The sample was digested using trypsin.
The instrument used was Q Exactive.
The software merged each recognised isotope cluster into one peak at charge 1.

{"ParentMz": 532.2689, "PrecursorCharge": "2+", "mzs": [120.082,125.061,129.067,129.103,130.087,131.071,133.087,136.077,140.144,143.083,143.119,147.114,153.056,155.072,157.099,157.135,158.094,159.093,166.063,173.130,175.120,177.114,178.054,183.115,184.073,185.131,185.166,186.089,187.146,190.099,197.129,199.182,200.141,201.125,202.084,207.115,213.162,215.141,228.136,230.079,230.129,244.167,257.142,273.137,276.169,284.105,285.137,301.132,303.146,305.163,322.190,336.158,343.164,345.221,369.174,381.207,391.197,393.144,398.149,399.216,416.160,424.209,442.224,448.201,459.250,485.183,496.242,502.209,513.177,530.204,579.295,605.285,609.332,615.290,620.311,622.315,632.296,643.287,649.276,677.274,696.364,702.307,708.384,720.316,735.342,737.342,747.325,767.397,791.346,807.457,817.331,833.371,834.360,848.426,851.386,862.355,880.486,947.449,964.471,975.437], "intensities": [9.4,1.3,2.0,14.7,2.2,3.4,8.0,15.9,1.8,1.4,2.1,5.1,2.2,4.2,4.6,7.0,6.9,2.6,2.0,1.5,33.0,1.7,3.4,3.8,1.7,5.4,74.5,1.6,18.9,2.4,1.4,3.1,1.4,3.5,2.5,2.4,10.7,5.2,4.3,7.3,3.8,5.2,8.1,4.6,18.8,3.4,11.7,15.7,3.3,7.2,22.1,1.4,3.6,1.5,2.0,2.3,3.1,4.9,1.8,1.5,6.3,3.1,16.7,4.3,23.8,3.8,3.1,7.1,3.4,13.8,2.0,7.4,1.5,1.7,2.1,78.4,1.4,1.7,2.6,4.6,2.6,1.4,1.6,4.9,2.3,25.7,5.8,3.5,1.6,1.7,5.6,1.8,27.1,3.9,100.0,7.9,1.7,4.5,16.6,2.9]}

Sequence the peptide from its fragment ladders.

Neutral precursor mass: 1062.523 Da, from m/z 532.2689 at charge 2+.

y ladder (C-terminus first), start = water + proton (19.018):
y1 175.120: +156.102 = R
y2 322.190: +147.070 = F
y3 459.250: +137.060 = H
y4 622.315: +163.065 = Y
y5 737.342: +115.027 = D
y6 851.386: +114.044 = N
y7 964.471: +113.085 = L/I
Interval from the last y ion to the full peptide (MH+): 99.06 = V

The matching peptide is VINDYHFR; 1062.525 Da is its calculated mass. The ladders do not distinguish L from I.

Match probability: 99%
Peak annotations: y1 = 175.120 | y2 = 322.190 | y3 = 459.250 | y4 = 622.315 | y5 = 737.342 | y5²⁺ = 369.174 | y6 = 851.386 | y7 = 964.471 | b2 = 213.162 | y1-NH3 = 158.094 | y2-NH3 = 305.163 | y3-NH3 = 442.224 | y4-NH3 = 605.285 | y4-NH3²⁺ = 303.146 | y5-NH3 = 720.316 | y6-H2O = 833.371 | y6-NH3 = 834.360 | y7-NH3 = 947.449 | a2 = 185.166 | internal IN-CO = 200.141 | internal ND-CO = 202.084 | internal IN = 228.136 | internal ND = 230.079 | internal HF-CO = 257.142 | internal YH-CO = 273.137 | internal HF = 285.137 | internal YH = 301.132 | internal IND = 343.164 | internal NDY = 393.144 | internal DYH = 416.160 | internal YHF = 448.201 | internal NDYH = 530.204 | imm. F = 120.082 | imm. Y = 136.077